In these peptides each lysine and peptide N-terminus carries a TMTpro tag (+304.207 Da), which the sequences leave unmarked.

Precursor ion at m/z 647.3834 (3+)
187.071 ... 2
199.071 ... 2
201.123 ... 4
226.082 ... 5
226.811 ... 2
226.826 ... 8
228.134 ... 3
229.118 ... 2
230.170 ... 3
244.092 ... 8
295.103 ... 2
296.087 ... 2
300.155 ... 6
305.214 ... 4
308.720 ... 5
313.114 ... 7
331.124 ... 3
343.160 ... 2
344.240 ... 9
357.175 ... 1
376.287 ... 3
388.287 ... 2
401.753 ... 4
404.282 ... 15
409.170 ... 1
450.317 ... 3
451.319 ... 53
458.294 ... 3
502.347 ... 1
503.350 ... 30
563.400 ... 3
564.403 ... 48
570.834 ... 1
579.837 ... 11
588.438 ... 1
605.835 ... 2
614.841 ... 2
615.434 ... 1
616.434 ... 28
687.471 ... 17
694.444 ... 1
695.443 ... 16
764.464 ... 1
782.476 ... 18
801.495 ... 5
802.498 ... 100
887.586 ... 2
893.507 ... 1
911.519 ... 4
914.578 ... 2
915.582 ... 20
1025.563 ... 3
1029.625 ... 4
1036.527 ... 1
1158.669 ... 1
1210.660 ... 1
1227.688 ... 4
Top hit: VVLADINESMLK, very strong, 99%
Modifications: only the fixed ones
Precursor error: -1.3 ppm
Share of listed intensity explained: 84%
Bonds covered: 11 of 11
Measured neutral mass: 1939.128 Da
Peaks accounted for:
187.071 ... 2 internal AD
199.071 ... 2 none
201.123 ... 4 internal DI-CO
226.082 ... 5 internal NE-H2O
226.811 ... 2 none
226.826 ... 8 none
228.134 ... 3 internal IN
229.118 ... 2 internal DI
230.170 ... 3 none
244.092 ... 8 internal NE
295.103 ... 2 none
296.087 ... 2 none
300.155 ... 6 internal LAD
305.214 ... 4 whole tag
308.720 ... 5 none
313.114 ... 7 internal NES-H2O
331.124 ... 3 internal NES
343.160 ... 2 internal DIN
344.240 ... 9 none
357.175 ... 1 internal INE
376.287 ... 3 a1
388.287 ... 2 none
401.753 ... 4 none
404.282 ... 15 b1
409.170 ... 1 none
450.317 ... 3 none
451.319 ... 53 y1
458.294 ... 3 none
502.347 ... 1 none
503.350 ... 30 b2
563.400 ... 3 none
564.403 ... 48 y2
570.834 ... 1 none
579.837 ... 11 none
588.438 ... 1 a3
605.835 ... 2 none
614.841 ... 2 none
615.434 ... 1 none
616.434 ... 28 b3
687.471 ... 17 b4
694.444 ... 1 none
695.443 ... 16 y3
764.464 ... 1 y4-H2O
782.476 ... 18 y4
801.495 ... 5 none
802.498 ... 100 b5
887.586 ... 2 a6
893.507 ... 1 y5-H2O
911.519 ... 4 y5
914.578 ... 2 none
915.582 ... 20 b6
1025.563 ... 3 y6
1029.625 ... 4 b7
1036.527 ... 1 none
1158.669 ... 1 b8
1210.660 ... 1 none
1227.688 ... 4 b9-H2O

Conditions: The enzyme used for digestion was trypsin. Mass spectrometer: Orbitrap Fusion Lumos.